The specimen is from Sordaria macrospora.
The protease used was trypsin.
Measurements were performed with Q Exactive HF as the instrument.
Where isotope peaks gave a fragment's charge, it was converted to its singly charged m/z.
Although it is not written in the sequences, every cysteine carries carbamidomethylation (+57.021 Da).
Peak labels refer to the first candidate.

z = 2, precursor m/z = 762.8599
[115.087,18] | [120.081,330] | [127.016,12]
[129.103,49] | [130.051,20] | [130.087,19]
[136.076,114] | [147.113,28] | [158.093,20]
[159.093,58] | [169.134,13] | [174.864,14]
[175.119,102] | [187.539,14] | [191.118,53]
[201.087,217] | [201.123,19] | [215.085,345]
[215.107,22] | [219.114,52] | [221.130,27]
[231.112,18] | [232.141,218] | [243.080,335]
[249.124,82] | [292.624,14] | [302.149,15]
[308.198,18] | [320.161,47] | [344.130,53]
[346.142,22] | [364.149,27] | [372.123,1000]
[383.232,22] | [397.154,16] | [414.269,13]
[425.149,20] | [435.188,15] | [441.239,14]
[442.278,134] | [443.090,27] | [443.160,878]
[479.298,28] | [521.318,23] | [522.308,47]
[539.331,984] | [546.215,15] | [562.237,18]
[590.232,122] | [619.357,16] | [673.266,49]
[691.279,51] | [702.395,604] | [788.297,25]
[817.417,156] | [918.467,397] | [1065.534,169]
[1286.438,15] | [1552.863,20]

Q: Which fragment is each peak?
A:
| m/z | ion |
|---|---|
| 539.331 | y5 |
| 702.395 | y6 |
| 918.467 | y8 |
| 120.081 | immonium F |
| 232.141 | y2 |
| 201.087 | int EA |
| 1065.534 | y9 |
| 817.417 | y7 |
| 442.278 | y4 |
| 136.076 | immonium Y |
| 175.119 | y1 |
| 249.124 | int FT |
| 191.118 | int AF-28 |
| 219.114 | int AF |
| 320.161 | int AFT |
| 522.308 | y5-17 |
| 221.130 | int FT-28 |
| 364.149 | int FTD |
| 346.142 | int FTD-18 |
| 158.093 | y1-17 |
| 308.198 | int PPL |
| 231.112 | int FT-18 |
| 435.188 | int AFTD |
| 302.149 | int AFT-18 |

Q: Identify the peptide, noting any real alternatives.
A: {"CVEAFTDYPPLGR": "99%"}

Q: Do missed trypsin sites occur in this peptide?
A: No.

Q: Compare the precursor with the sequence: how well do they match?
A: The theoretical m/z is 762.8612, which gives an error of -1.7 ppm.

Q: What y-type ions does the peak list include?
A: y1, y2, y4, y5, y6, y7, y8 and y9.

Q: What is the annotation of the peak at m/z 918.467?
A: At m/z 918.467 the ion is y8, which denotes the last 8 residues (TDYPPLGR), charge 1+.